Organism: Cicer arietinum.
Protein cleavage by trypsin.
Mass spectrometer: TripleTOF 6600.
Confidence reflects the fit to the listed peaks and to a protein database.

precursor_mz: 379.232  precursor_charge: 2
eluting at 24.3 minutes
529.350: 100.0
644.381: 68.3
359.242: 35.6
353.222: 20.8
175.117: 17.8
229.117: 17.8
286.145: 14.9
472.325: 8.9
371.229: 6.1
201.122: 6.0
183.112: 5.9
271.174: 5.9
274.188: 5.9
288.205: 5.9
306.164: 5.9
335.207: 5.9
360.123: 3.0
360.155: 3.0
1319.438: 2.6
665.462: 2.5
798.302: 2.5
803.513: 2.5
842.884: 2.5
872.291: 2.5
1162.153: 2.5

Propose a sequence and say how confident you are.
IDGLALR
Probability correct: 0.99
Other candidates: n/a

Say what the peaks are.
y1	175.117
a2	201.122
b2	229.117
y2-NH3	271.174
b3	286.145
y2	288.205
y3	359.242
y4	472.325
y5	529.350
y6	644.381

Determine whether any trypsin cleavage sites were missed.
No missed cleavages.

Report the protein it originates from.
Carbamoyl phosphate synthase arginine-specific large chain, chloroplastic (LOC101495698, A0A1S2XER0), residues 1112 to 1118.

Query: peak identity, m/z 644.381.
The signal at m/z 644.381 corresponds to y6, namely the last 6 residues (DGLALR), charge 1+.

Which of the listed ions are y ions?
y1, y2, y3, y4, y5 and y6.